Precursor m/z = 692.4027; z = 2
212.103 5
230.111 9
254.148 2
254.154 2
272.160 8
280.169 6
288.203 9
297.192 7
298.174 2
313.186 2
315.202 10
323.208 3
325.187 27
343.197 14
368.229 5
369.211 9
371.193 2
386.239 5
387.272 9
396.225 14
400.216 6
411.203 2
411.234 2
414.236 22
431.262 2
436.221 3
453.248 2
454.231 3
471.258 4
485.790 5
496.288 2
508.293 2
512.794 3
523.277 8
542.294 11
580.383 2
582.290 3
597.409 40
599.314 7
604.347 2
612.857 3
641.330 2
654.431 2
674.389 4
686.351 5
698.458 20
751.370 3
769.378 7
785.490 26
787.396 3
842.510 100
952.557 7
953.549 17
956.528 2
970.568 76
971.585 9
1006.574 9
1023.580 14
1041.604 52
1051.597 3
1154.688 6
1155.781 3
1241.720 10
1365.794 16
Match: AASLAQGSTPIVIR (confidence 0.99)
Mods: none; Chemical formula: C60H106N18O19; Calculated mass: 1382.7882 Da; Precursor error: +1.9 ppm; Intensity explained: 80%; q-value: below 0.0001; Protein: ABC transporter, periplasmic substrate-binding protein (BruAb2_0113, Q579X1); Location: 228-241; Species: Brucella abortus; Order taken from the database: P10-I11, I13-R14
Matched peaks:
* 288.203 = y2
* 387.272 = y3
* 597.409 = y5
* 698.458 = y6
* 785.490 = y7
* 842.510 = y8
* 970.568 = y9
* 485.790 = y9 2+
* 1041.604 = y10
* 1154.688 = y11
* 1241.720 = y12
* 230.111 = b3
* 343.197 = b4
* 414.236 = b5
* 542.294 = b6
* 599.314 = b7
* 686.351 = b8
* 787.396 = b9
* 580.383 = y5-NH3
* 952.557 = y9-H2O
* 953.549 = y9-NH3
* 512.794 = y10-NH3 2+
* 612.857 = y12-NH3 2+
* 212.103 = b3-H2O
* 325.187 = b4-H2O
* 396.225 = b5-H2O
* 582.290 = b7-NH3
* 769.378 = b9-H2O
* 315.202 = a4
* 386.239 = a5
* 254.148 = int ASL-H2O
* 272.160 = int ASL
* 313.186 = int LAQ
* 400.216 = int SLAQ

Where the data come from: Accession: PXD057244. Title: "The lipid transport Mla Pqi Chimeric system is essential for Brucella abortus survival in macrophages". Sample: Brucella abortus. Sample details: material: cell lysate; extract: Strep-tag affinity pull-down of MpcA (MagStrep XT beads). Protein cleavage by trypsin. Instrument: timsTOF Pro.